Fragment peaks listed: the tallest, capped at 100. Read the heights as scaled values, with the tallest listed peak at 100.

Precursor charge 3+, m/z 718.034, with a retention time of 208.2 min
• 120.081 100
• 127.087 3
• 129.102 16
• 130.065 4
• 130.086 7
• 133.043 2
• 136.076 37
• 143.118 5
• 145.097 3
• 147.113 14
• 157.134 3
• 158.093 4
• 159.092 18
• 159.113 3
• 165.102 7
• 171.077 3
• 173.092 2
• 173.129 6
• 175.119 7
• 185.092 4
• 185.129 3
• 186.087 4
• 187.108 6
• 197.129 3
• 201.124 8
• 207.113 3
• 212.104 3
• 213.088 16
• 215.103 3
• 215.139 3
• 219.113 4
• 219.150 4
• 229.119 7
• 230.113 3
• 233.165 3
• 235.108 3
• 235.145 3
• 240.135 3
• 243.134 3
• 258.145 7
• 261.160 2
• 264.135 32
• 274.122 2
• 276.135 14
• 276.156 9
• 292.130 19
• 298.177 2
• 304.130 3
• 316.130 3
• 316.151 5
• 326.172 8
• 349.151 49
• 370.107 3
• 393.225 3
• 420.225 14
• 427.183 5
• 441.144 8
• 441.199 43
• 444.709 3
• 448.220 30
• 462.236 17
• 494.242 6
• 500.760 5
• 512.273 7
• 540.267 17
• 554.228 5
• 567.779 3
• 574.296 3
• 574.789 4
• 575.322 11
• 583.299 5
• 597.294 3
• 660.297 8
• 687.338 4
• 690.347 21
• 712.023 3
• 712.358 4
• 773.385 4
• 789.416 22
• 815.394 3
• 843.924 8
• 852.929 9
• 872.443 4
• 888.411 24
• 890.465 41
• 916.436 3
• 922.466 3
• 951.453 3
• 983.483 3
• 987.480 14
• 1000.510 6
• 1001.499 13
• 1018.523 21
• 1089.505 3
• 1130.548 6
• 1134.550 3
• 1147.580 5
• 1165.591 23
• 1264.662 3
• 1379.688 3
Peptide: (cam)-AYGVPDIDVFQTVDLWEK
Chance of being right: 65%
Could also be: anything else 35%
Observed mass: 2151.080 Da
Assigned peaks:
* 120.081 = imm F
* 349.151 = b3
* 441.199 = internal PDID
* 890.465 = y7
* 136.076 = imm Y
* 264.135 = a2
* 448.220 = b4
* 888.411 = b8
* 1165.591 = y9
* 789.416 = y6
* 690.347 = y5
* 1018.523 = y8
* 292.130 = b2
* 159.092 = imm W
* 462.236 = y3
* 540.267 = internal PDIDV
* 129.102 = y1-H2O
* 213.088 = internal PD
* 147.113 = y1
* 276.135 = internal FQ
* 987.480 = b9
* 420.225 = a4
* 1001.499 = y8-NH3
* 575.322 = y4
* 276.156 = y2
* 852.929 = y14²⁺
* 201.124 = internal TV
* 843.924 = y14-H2O²⁺
* 660.297 = b6
* 326.172 = internal PDI
* 130.086 = y1-NH3
* 258.145 = y2-H2O
* 229.119 = internal DI
* 187.108 = internal DV-CO
* 1000.510 = y8-H2O
* 173.129 = internal TV-CO
* 583.299 = y9²⁺
* 1147.580 = y9-H2O
* 500.760 = y8-H2O²⁺
* 316.151 = internal TVD
* 773.385 = b7
* 185.092 = internal PD-CO
* 687.338 = internal PDIDVF
* 712.358 = parent-H2O³⁺ 13C
* 574.789 = y9-NH3²⁺
* 1379.688 = y11
* 215.103 = internal DV
* 316.130 = internal WE
* 230.113 = internal QT
* 1264.662 = y10
* 1134.550 = b10
* 212.104 = internal QT-H2O
* 922.466 = y16-NH3²⁺
* 712.023 = parent-H2O³⁺
* 197.129 = internal VP
* 574.296 = y9-H2O²⁺
* 274.122 = b2-H2O

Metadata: Taxon: Bombyx mori. Silkworm proteins, HILIC-enriched and trypsin-digested in solution (or gel bands in-gel digested), run on an Ultimate 3000 nano-HPLC with PepMap precolumn and a Q Exactive HF by LC-MS/MS. Experimental condition: extract: HILIC glycopeptide enrichment, trypsin in-solution digest. Proteolytic enzyme: trypsin. Instrument: Q Exactive HF; fragmentation: HCD.